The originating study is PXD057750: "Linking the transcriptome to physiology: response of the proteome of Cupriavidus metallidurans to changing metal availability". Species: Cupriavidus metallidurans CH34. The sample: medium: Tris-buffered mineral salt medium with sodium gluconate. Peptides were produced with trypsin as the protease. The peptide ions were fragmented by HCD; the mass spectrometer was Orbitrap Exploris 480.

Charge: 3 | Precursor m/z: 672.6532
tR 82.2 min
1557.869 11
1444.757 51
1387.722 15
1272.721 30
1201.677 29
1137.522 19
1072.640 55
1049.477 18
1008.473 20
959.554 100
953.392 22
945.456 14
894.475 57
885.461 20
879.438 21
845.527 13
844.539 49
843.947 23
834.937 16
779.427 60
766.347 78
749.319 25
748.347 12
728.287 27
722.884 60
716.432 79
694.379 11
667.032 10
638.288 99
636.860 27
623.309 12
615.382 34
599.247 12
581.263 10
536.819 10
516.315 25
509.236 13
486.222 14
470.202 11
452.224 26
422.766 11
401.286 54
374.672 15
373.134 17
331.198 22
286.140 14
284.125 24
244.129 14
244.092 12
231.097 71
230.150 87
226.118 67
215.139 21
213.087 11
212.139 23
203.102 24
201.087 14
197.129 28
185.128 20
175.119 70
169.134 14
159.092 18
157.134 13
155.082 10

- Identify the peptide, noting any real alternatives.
  LAPQPGEWEEIQGEYNR, 0.99

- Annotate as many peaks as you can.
  157.13 -> a2, 159.09 -> Imm-W, 175.12 -> y1, 185.13 -> b2, 284.13 -> internal-PGE, 374.67 -> y6-H2O++, 452.22 -> y3, 470.20 -> internal-PGEW, 509.24 -> internal-PQPGE, 581.26 -> y4, 599.25 -> internal-PGEWE, 638.29 -> y5, 728.29 -> internal-PGEWEE, 749.32 -> y6-NH3, 766.35 -> y6, 879.44 -> b8, 1008.47 -> b9, 1137.52 -> b10
Probably co-isolated: TKTEIGDAEIDKTVDILR [z=3] - 230.15 -> b2, 331.20 -> b3, 401.29 -> y3, 516.32 -> y4, 615.38 -> y5, 716.43 -> y6, 945.46 -> b9, 959.55 -> y8, 1072.64 -> y9, 1201.68 -> y10, 1272.72 -> y11, 1444.76 -> y13